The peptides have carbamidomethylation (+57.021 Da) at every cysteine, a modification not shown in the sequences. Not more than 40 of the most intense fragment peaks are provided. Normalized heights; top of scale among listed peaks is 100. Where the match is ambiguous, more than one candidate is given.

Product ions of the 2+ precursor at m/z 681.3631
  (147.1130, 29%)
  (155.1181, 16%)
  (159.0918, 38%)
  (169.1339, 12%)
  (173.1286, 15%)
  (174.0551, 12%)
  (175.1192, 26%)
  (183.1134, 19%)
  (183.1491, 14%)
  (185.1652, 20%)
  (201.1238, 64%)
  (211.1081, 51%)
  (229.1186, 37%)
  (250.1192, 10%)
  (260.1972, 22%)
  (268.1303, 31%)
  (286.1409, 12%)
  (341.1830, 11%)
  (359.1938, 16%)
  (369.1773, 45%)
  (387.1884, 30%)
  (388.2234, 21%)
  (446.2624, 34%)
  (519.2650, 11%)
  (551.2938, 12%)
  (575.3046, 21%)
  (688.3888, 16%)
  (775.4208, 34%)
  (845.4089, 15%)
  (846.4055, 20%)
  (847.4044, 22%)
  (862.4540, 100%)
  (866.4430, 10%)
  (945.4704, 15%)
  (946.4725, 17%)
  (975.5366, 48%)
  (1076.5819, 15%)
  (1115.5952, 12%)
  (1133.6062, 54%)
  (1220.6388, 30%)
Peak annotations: y(1) +K (147.1130), y(2) +L (260.1972), y(4) +GE (446.2624), y(5) +E (575.3046), y(6) +L (688.3888), y(7) +S (775.4208), y(8) +S (862.4540), y(9) +L (975.5366), y(10) +T (1076.5819), y(11) +G (1133.6062), y(12) +S (1220.6388), b(2) +(ac)-VS (229.1186), b(3) +G (286.1409), b(4) +T (387.1884), y(11)-18 (1115.5952), b(2)-18 (211.1081), b(3)-18 (268.1303), b(4)-18 (369.1773), a(2) (201.1238), a(4) (359.1938)
Sequences that fit:
#1 (ac)-VSGTLSSLEGELK, 0.80
Observed mass: 1360.712 Da

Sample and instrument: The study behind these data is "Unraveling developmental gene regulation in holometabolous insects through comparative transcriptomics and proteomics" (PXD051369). The sample analysed here came from Bombyx mori. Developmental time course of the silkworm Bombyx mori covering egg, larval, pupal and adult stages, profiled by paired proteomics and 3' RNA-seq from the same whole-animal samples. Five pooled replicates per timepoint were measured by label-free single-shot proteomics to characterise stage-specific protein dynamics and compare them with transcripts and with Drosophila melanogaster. Proteins were cut into peptides with trypsin. Spectra from Orbitrap Exploris 480, fragmentation method HCD.